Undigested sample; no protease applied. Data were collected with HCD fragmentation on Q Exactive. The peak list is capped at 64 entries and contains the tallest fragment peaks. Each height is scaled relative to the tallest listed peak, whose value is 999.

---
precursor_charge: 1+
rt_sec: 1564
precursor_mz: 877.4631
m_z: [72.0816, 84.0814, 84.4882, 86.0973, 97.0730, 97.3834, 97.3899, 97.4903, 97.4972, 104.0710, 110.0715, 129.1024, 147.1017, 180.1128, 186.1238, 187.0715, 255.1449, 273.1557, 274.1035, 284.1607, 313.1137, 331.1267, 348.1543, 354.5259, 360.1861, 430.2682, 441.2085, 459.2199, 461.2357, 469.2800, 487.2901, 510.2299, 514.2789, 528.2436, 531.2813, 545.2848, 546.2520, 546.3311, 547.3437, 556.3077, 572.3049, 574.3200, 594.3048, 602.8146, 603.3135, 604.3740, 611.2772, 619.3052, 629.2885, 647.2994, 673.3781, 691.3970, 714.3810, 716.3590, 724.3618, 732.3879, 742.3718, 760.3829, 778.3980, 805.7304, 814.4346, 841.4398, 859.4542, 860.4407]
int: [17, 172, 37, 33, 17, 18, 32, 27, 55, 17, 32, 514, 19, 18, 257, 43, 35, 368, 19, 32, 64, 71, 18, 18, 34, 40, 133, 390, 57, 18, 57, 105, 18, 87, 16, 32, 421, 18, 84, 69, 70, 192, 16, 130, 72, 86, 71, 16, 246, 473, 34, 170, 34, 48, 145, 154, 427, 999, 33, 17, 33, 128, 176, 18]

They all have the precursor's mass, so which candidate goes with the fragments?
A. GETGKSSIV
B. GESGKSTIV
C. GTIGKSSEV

Choice B, GESGKSTIV. A count of matched b and y ions gives 4 for A, 9 for B and 1 for C.

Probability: 99%
Labelled peaks:
* 72.0816 = Imm-V
* 84.0814 = Imm-K-NH3
* 86.0973 = Imm-L/I
* 186.1238 = int GK
* 187.0715 = b2
* 255.1449 = int SGK-H2O
* 273.1557 = int SGK
* 274.1035 = b3
* 313.1137 = b4-H2O
* 331.1267 = b4
* 360.1861 = int SGKS
* 430.2682 = int KSTI
* 441.2085 = b5-H2O
* 459.2199 = b5
* 528.2436 = b6-H2O
* 546.2520 = b6
* 547.3437 = y5
* 619.3052 = a7
* 629.2885 = b7-H2O
* 647.2994 = b7
* 691.3970 = y7
* 732.3879 = a8
* 742.3718 = b8-H2O
* 760.3829 = b8
* 859.4542 = p-H2O
* 860.4407 = p-NH3